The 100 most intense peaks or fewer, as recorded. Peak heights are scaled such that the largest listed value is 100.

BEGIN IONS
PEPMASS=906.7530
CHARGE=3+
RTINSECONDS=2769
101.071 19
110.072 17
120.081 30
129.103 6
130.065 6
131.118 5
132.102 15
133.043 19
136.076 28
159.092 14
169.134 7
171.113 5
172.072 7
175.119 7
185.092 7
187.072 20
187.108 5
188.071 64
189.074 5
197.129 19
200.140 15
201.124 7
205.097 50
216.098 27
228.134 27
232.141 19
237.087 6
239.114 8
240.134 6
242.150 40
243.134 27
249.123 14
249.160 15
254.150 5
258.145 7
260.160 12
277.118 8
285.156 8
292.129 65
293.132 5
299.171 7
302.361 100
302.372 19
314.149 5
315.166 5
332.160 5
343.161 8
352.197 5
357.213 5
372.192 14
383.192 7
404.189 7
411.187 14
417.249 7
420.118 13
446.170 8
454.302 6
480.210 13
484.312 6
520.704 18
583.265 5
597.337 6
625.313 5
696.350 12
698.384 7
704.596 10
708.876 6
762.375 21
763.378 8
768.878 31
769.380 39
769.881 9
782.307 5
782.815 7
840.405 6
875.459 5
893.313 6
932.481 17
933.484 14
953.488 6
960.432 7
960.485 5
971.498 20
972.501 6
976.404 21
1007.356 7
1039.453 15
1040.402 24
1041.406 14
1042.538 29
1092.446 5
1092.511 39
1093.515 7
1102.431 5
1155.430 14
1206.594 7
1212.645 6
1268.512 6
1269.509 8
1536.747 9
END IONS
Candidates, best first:
- EGVC(+57.02)GSDGMNINGTNGLAC(+57.02)ITHISQL - low, 45%
- EGVC(+57.02)GSDGMNINGTNGLAC(+57.02)ITHLSQL - low, 45%
I/L variants: identical fragment masses.
Ions assigned (top candidate):
imm Q: 101.071
imm H: 110.072
y1: 132.102
imm C(cam): 133.043
b2: 187.072
y2-H2O: 242.150
y2-NH3: 243.134
a3: 258.145
y2: 260.160
y5++: 299.171
b4: 446.170
y5: 597.337
y6: 698.384
b9: 893.313
y8-H2O: 953.488
y8: 971.498
y8 13C: 972.501
b10: 1007.356
y9: 1042.538
b11-H2O: 1102.431
y11: 1212.645

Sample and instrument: Sample origin: Legionella pneumophila. The study asks how transmembrane-domain effectors of Legionella pneumophila are secreted by the type IVb (Dot/Icm) secretion system. Bacterial crude membranes were separated on a sucrose density gradient into 12 fractions, and fractions were analysed by in-gel digestion and LC-MS/MS to profile effector localisation. Some inner membrane samples were urea-extracted before analysis. The proteins underwent trypsin digestion. The fragmentation method was HCD, and the measurements were made on Q Exactive.